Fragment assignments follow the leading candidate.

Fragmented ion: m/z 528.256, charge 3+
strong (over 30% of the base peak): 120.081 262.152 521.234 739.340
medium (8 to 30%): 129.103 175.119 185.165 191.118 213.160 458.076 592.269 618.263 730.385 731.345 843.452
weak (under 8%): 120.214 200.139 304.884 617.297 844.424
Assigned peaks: 175.119 is y1, 262.152 is y2, 521.234 is y5, 592.269 is y6, 739.340 is y7, 618.263 is b6, 731.345 is b7, 844.424 is b8, 120.081 is immonium F
Best candidate: GGKMEDIIFAGSDSR (confidence 0.99)
Modifications: none; Formula: C66H107N19O24S; Explained intensity: 72%; Cleavages seen: 7 of 14; Protein: Chromosome partition protein Smc (smc, P51834); Observed mass: 1581.746 Da; Order not fixed by the main ion series: G1-D6, G11-D13

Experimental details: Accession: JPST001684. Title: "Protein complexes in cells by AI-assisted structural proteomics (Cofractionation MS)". The origin of the sample is Bacillus subtilis subsp. subtilis str. 168. The study maps protein–protein interactions in Bacillus subtilis by combining in-cell crosslinking MS, co-fractionation MS and AlphaFold-Multimer structure prediction. In this co-fractionation dataset, lysates of cells crosslinked in vivo with DSSO and of untreated cells (three replicates each) were separated by size exclusion chromatography and fractions analysed by label-free LC-MS/MS to compare co-elution profiles. Conditions of this sample: strain: 168. Cleaved with trypsin. Instrument of acquisition: Q Exactive.